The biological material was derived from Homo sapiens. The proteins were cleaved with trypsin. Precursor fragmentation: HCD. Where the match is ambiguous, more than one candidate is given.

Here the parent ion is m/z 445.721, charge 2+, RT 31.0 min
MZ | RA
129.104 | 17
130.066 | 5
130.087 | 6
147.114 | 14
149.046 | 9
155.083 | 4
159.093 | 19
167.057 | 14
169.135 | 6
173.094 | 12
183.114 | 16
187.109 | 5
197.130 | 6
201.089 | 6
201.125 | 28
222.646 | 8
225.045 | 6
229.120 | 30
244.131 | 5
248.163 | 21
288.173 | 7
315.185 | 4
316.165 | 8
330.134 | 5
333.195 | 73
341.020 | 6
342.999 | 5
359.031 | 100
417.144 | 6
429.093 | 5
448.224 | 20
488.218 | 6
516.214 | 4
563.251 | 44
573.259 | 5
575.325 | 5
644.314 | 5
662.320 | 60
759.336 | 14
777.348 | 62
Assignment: IDVN(+0.98)DWK
Confidence in the match: 99%
Modifications: deamidation on N4; Formula: C40H59N9O14; Theoretical neutral mass: 889.4181 Da; Share of listed intensity explained: 62%; Bonds covered: 6 of 6; Residues whose order the peaks leave open: none
Labelled peaks:
ion	m/z
y2+	333.195
y6+	777.348
y5+	662.320
y4+	563.251
b2+	229.120
a2+	201.125
y3+	448.224
immonium W	159.093
y1-H2O+	129.104
y1+	147.114
y6-H2O+	759.336
y2-NH3+	316.165
y1-NH3+	130.087
int. N(+0.98)DW	417.144
y5-H2O+	644.314
int. DVN(+0.98)	330.134
y2-H2O+	315.185
int. VN(+0.98)DW	516.214